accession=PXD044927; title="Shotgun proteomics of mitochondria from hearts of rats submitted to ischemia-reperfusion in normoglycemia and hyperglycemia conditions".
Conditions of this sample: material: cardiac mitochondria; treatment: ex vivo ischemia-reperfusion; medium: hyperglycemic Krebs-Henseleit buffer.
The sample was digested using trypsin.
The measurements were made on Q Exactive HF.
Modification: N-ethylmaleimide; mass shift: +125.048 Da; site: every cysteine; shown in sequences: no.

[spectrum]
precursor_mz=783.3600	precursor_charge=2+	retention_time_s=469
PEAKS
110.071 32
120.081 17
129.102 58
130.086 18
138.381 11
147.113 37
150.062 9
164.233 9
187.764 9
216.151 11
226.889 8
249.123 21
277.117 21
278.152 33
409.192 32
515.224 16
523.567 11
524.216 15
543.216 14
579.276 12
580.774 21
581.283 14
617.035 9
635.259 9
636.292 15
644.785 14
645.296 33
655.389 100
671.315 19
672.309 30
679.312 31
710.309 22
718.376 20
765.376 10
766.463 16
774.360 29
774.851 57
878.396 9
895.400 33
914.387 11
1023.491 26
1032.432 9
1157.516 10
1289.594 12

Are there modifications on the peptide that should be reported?
The answer is no.

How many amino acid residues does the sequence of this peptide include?
The peptide is 12 residues long.

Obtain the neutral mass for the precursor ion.
Take the m/z, subtract 1.00728, multiply what remains by 2, and you get 1564.705 Da.

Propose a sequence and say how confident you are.
FEEHKNEKDMMK, probability 99%

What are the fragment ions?
ion	m/z
Imm-H	110.071
Imm-F	120.081
y1-H2O	129.102
y1-NH3	130.086
y1	147.113
a2	249.123
b2	277.117
y2	278.152
y3	409.192
a4	515.224
y4	524.216
b4	543.216
b9²⁺	579.276
y9²⁺	580.774
y10-H2O²⁺	636.292
b10²⁺	644.785
y10²⁺	645.296
b5	671.315
b11²⁺	710.309
parent-H2O²⁺	774.360
parent-NH3²⁺	774.851
y7	895.400
b7	914.387
y8	1023.491
b9	1157.516
y10	1289.594

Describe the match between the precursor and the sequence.
From the calculated m/z, 783.3580, an error of +2.6 ppm follows.

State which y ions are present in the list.
y1, y2, y3, y4, y7, y8, y9 and y10.

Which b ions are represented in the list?
b2, b4, b5, b7, b9, b10 and b11.